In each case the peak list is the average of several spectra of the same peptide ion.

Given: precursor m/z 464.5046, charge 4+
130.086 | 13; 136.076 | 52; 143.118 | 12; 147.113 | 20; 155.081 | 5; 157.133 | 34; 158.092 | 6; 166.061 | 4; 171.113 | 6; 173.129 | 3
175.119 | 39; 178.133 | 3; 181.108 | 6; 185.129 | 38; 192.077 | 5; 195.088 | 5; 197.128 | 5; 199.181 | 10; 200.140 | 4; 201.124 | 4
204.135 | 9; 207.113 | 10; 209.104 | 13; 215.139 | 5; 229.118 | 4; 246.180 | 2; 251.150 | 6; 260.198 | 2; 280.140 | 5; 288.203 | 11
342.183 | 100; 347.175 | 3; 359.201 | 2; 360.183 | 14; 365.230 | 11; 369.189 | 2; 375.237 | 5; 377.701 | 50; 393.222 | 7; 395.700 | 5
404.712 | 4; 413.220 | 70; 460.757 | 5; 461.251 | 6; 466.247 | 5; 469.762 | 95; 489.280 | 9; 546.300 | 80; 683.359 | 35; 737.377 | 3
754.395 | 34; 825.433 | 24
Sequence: M(+15.99)KSGERVIIAAHGNSLR - 99%
PTMs: oxidation on M1; Chemical formula: C77H135N27O24S; Calculated mass: 1853.9894 Da; Protein's organism: Escherichia coli
Fragment ions: 342.183 is y6(2+), 469.762 is y9(2+), 546.300 is y5, 413.220 is y8(2+), 377.701 is y7(2+), 175.119 is y1, 185.129 is internal IA, 683.359 is y6, 157.133 is internal IA-CO, 754.395 is y7, 825.433 is y8, 209.104 is internal AH, 288.203 is y2, 489.280 is y4, 393.222 is internal IAAH, 181.108 is internal AH-CO, 461.251 is y9-NH3(2+), 158.092 is y1-NH3, 280.140 is internal AAH, 460.757 is y9-H2O(2+), 375.237 is y3, 195.088 is internal HG, 201.124 is internal SL, 173.129 is internal SL-CO, 737.377 is y7-NH3, 369.189 is y7-NH3(2+)

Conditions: Sampled organism(s): Escherichia coli. The fragmentation method was HCD.